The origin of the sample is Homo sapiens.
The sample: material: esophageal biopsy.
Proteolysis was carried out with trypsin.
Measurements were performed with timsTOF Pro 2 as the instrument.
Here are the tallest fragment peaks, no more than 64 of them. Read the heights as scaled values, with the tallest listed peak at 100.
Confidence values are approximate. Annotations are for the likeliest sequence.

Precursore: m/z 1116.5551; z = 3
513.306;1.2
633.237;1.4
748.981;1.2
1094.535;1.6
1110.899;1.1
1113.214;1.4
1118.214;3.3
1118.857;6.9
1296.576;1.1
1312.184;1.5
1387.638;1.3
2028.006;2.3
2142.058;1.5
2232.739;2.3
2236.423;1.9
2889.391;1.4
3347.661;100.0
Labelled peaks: 3347.661: precursor, 2028.006: b(19), 1110.899: precursor-NH3+++
Match: IVKPN(deam)GEKPDEFESGISQALLELEM(ox)NSDLK
Probability correct: 0.45
Neutral mass: 3346.643 Da